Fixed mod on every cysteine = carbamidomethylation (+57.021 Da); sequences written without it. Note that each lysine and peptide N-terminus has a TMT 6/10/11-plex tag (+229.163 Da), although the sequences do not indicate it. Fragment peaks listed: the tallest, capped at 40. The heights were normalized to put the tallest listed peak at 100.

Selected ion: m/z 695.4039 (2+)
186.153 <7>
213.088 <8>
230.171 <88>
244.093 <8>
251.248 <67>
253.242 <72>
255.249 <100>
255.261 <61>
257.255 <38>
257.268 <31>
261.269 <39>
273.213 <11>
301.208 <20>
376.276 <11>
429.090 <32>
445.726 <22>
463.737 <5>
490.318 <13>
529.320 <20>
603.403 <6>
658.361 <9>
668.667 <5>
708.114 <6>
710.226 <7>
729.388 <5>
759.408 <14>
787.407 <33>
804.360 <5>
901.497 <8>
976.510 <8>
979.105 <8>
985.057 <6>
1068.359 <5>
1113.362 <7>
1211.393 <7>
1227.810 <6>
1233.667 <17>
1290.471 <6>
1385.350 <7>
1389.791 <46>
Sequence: ALDEEINK
Est. probability: 0.99
Molecular formula: C55[13C]8H106N12[15N]2O20 | Calculated monoisotopic mass: 1388.7917 Da | Precursor error: +1.1 ppm | Explained intensity: 32% | Source protein: glutamine--fructose-6-phosphate transaminase (isomerizing) (A0A3Q2FRW6) | Residues: 68-75 | Organism: Cyprinodon variegatus | Observed mass: 1388.793 Da
Peak assignments: 376.28 -> y1 +K; 490.32 -> y2 +N; 603.40 -> y3 +I; 976.51 -> y6 +DEE; 301.21 -> b1 +A; 529.32 -> b3 +LD; 658.36 -> b4 +E; 787.41 -> b5 +E; 273.21 -> a1; 759.41 -> a5; 1389.79 -> precursor; 230.17 -> cleaved tag

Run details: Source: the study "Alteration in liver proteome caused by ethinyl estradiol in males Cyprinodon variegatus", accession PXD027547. Sample from Cyprinodon variegatus. Recorded for this sample: run type: fraction series; material: liver; sex: male; TMT mix: 5 ethinyl estradiol 100 ng/L pools and 5 solvent control (DMSO) pools; time: 7 days exposure. The digesting enzyme was trypsin. Tandem mass spectra were obtained on LTQ Orbitrap Elite.